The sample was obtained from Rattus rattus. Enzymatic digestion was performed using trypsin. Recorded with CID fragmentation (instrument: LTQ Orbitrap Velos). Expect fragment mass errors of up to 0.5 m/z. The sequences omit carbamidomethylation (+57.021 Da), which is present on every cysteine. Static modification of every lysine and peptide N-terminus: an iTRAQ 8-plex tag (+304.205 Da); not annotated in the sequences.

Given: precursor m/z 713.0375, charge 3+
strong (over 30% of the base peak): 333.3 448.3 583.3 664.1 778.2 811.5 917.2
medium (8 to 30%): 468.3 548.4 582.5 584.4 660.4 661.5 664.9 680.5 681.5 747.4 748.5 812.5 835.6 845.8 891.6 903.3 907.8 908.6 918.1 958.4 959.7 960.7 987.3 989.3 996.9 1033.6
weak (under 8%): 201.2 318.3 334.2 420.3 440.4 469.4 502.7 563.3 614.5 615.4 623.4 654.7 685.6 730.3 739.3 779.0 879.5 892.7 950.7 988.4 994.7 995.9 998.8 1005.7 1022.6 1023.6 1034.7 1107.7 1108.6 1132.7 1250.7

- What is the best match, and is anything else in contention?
  #1 YDLDFKSPDDASR: secure, 99%

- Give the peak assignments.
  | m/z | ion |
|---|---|
| 664.1 | y9 2+ |
| 811.5 | b4 |
| 583.3 | b2 |
| 778.2 | y11 2+ |
| 333.3 | y3 |
| 448.3 | y4 |
| 903.3 | b10 2+ |
| 747.4 | y7 |
| 660.4 | y6 |
| 845.8 | b9 2+ |
| 812.5 | b4 M+1 |
| 468.3 | b1 |
| 584.4 | b2 M+1 |
| 835.6 | y12 2+ |
| 661.5 | y6 M+1 |
| 748.5 | y7 M+1 |
| 440.4 | a1 |
| 563.3 | y5 |
| 469.4 | b1 M+1 |

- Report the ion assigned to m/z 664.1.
  It is y9 2+ at m/z 664.1: the last 9 residues (FKSPDDASR), charge 2+.

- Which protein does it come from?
  Alpha-enolase (Eno1, P04764, Rattus norvegicus), residues 257 to 269; number of other genes with the same peptide: 2.